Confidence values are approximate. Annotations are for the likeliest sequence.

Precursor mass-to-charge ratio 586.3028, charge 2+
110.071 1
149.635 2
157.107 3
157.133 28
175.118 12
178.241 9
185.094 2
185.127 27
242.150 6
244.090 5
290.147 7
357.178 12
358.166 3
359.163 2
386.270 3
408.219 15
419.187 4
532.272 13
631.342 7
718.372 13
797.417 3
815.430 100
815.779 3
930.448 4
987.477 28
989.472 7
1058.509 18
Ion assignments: 175.118 y1; 290.147 y2; 419.187 y3; 532.272 y4; 631.342 y5; 718.372 y6; 815.430 y7; 408.219 y7++; 930.448 y8; 987.477 y9; 1058.509 y10; 185.127 b2; 242.150 b3; 357.178 b4; 157.107 y1-H2O; 797.417 y7-H2O; 157.133 a2; 185.094 internal PS
Hits:
- LAGDPSVLEDR | 99%
Chemical formula: C49H82N14O19
Error: +2.5 ppm
Explained intensity: 90%
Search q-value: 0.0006
Neutral mass: 1170.591 Da
Termini: one end was not made by the enzyme

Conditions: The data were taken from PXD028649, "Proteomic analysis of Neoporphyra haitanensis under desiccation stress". The sample was prepared from Pyropia haitanensis. The protease here was trypsin. Acquired on Orbitrap Fusion Lumos with HCD.